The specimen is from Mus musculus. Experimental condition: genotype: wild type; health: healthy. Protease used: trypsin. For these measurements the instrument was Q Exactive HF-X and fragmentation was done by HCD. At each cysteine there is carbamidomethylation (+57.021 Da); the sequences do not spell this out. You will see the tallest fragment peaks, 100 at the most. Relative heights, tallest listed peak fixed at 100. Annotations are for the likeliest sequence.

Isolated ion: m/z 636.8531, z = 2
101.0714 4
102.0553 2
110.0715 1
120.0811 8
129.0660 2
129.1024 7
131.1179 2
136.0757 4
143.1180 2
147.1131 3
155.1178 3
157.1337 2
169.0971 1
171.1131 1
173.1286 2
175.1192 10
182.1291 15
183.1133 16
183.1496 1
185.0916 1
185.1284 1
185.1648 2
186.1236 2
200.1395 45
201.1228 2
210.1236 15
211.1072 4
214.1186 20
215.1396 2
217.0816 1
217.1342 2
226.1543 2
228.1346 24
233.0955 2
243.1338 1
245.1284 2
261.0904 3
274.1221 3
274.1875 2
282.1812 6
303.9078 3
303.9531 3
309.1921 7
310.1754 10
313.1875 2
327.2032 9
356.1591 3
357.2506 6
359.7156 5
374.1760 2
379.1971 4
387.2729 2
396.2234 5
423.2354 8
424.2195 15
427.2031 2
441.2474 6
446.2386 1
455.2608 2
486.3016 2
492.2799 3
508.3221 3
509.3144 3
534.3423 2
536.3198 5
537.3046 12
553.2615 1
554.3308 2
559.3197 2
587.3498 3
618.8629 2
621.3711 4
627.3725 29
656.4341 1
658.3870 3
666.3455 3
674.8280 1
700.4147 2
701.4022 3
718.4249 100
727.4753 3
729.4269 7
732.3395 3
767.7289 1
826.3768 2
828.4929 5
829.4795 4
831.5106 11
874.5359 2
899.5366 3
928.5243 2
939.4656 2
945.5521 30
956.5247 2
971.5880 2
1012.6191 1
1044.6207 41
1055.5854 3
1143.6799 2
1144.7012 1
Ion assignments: y1 175.1192, y4 446.2386, y5 559.3197, y6 658.3870, y7 729.4269, y8 828.4929, y9 899.5366, y10 1012.6191, b2 261.0904, b3 374.1760, b3-H2O 356.1591, b4-H2O 427.2031, a1 102.0553, a2 233.0955
Best hit: EMLAVAVLAAER
Probability correct: 0.90
Mods: none
Theoretical neutral mass: 1271.6908 Da
Error: +0.7 ppm
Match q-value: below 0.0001
Species: Mus musculus
Looks chimeric with: QVVNIPSFIVR (2+), giving b2 228.1346, y2 274.1875, b3 327.2032, y3 387.2729, b4 441.2474, y4 534.3423, b5 554.3308, y5 621.3711, y6 718.4249, y7 831.5106, y8 945.5521, y9 1044.6207